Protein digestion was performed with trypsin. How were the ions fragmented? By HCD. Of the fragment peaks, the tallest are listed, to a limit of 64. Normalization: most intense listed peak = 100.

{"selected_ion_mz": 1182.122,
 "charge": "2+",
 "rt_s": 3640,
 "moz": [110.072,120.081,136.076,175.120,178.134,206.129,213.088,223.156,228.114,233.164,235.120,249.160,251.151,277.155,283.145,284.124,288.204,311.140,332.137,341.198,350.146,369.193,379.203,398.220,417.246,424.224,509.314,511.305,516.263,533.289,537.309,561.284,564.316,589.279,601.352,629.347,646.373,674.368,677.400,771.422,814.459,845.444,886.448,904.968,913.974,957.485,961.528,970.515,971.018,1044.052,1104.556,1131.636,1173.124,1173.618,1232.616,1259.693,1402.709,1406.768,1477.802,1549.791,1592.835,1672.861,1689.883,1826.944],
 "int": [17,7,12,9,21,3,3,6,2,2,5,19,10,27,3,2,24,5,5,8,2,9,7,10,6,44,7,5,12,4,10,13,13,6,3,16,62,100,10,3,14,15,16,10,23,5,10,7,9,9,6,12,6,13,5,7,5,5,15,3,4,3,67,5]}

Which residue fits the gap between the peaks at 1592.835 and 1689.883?
The interval measures 97.048 and matches proline (P), residue mass 97.053.

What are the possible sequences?
  IYFLHPDAFQGLFHLFELR (almost certain)

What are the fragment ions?
b5 (674.37); y14 (1689.88); a5 (646.37); b3 (424.22); b2 (277.16); y2 (288.20); y15^2+ (913.97); a2 (249.16); imm H (110.07); b7 (886.45); y14^2+ (845.44); y12 (1477.80); y6 (814.46); y4 (564.32); internal YFLH (561.28); precursor-17^2+ (1173.62); y9 (1131.64); imm Y (136.08); y7 (961.53); internal LH (251.15); internal FLH (398.22); b4 (537.31); y15-18^2+ (904.97); y5 (677.40); y17^2+ (1044.05); y1 (175.12); y16^2+ isotope (971.02); a4 (509.31); y10 (1259.69); imm F (120.08); y16^2+ (970.52); y3 (417.25); internal LH-28 (223.16); b9 (1104.56); precursor-18^2+ (1173.12); y11 (1406.77); b8 (957.49); internal HP (235.12); y15 (1826.94); b10 (1232.62); b12 (1402.71); internal LFHL (511.31); internal YF (311.14); y13 (1592.84); b6 (771.42); internal PD (213.09); y14-17 (1672.86); b13 (1549.79); internal YF-28 (283.15); internal PDA (284.12); internal HPD (350.15)